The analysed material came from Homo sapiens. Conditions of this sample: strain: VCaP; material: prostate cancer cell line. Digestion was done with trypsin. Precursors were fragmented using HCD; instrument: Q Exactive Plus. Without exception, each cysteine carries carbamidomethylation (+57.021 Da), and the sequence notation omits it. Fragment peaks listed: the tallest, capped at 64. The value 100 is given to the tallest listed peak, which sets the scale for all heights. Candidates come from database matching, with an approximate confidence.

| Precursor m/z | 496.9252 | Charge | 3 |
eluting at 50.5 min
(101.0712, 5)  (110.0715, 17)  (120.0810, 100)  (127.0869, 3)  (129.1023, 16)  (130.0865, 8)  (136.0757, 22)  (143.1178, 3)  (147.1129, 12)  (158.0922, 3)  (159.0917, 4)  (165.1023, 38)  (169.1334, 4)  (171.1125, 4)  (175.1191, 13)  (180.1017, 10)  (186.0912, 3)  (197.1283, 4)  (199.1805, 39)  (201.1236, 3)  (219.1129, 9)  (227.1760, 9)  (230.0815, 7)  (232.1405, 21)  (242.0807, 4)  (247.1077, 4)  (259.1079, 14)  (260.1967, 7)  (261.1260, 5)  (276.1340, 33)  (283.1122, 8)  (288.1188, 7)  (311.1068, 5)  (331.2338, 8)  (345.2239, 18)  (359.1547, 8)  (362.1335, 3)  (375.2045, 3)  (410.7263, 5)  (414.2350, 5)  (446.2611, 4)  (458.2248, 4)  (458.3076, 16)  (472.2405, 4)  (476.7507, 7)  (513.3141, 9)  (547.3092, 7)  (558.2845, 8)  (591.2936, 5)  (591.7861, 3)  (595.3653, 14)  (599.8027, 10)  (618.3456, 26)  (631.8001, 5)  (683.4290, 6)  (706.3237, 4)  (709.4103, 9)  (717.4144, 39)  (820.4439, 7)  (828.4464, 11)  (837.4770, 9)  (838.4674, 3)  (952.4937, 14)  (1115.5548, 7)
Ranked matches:
1. IIM[Oxidation]YDQNHLLGR - 99%
Backbone bonds with an ion: 10 of 11
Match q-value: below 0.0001
From protein: RNA polymerase-associated protein CTR9 homolog (CTR9, Q6PD62)
Location: 123-134
Residues the ladder does not order: none
Peaks accounted for:
ion	m/z
y_1	175.12
y_2	232.14
y_3	345.22
y_4	458.31
y_5	595.37
y_6	709.41
y_7	837.48
y_8	952.49
y_8(2+)	476.75
y_9	1115.55
y_9(2+)	558.28
y_10(2+)	631.80
b_2	227.18
y_1-17	158.09
y_7-17	820.44
y_7-17(2+)	410.73
y_10-64(2+)	599.80
a_2	199.18
imm. Q	101.07
imm. H	110.07
imm. Y	136.08